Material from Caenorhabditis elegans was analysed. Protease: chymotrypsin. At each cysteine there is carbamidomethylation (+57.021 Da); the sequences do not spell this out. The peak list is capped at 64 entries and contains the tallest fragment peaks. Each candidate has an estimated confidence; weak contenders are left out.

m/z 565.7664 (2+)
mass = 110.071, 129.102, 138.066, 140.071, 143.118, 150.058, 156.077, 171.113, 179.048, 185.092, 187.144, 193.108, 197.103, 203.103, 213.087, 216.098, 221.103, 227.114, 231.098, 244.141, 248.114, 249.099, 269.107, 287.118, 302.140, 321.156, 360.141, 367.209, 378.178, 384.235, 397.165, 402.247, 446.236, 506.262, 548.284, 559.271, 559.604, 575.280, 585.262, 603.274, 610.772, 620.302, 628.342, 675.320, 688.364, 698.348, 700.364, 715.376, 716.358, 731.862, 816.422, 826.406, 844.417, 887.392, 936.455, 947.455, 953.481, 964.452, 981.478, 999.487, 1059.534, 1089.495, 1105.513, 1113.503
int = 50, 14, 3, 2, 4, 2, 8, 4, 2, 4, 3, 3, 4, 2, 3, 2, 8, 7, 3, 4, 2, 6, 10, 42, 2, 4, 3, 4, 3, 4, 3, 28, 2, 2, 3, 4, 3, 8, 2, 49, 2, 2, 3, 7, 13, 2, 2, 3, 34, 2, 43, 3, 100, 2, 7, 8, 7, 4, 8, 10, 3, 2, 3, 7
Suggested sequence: SRTEELQHM
Confidence: 0.99
Theoretical neutral mass: 1129.5186 Da
Precursor mass error: -0.3 ppm
Bond coverage: 5 of 8
Protein match: ANK_REP_REGION domain-containing protein (CELE_T07C4.3, A0A8S4SL88)
Location: 614-622
Peptide ends: one end was not made by the enzyme
Order not fixed by the main ion series: S1-R2, T3-E5
Peak assignments: 110.071: imm(H), 150.058: y1, 203.103: int TE-CO, 213.087: int TE-H2O, 227.114: b2-NH3, 231.098: int TE, 244.141: b2, 269.107: y2-H2O, 287.118: y2, 302.140: b5(2+), 360.141: int TEE, 397.165: y3-H2O, 575.280: a5, 585.262: b5-H2O, 603.274: b5, 688.364: a6, 698.348: b6-H2O, 716.358: b6, 816.422: a7, 826.406: b7-H2O, 844.417: b7, 887.392: y7, 953.481: a8, 964.452: b8-NH3, 981.478: b8